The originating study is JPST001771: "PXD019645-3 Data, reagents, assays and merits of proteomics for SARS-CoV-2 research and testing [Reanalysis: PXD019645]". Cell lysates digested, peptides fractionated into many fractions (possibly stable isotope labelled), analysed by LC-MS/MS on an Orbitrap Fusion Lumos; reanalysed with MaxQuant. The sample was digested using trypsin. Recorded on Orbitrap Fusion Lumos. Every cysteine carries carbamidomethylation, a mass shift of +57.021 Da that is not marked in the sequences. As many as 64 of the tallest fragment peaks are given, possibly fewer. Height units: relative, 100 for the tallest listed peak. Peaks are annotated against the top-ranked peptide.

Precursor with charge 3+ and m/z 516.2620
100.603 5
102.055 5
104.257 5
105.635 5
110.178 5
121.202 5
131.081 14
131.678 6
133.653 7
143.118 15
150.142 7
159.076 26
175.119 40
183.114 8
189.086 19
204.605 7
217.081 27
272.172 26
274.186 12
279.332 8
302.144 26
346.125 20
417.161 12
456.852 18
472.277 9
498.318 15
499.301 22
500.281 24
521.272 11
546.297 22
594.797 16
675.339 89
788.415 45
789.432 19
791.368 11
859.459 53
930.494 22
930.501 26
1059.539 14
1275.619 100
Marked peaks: 102.055 = imm E | 131.081 = a2 | 159.076 = b2 | 175.119 = y1 | 189.086 = internal SE-CO | 217.081 = internal SE | 346.125 = internal SEE | 417.161 = internal SEEA | 521.272 = y9-H2O++ | 546.297 = y4 | 594.797 = y10++ | 675.339 = y5 | 788.415 = y6 | 859.459 = y7 | 930.501 = y8 | 1059.539 = y9 | 1275.619 = y11
Match: TGISEEAAIEENKR - 99%
Mods: none; Precursor mass error: +0.5 ppm; Backbone bonds with an ion: 10 of 13; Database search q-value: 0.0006; Measured neutral mass: 1545.764 Da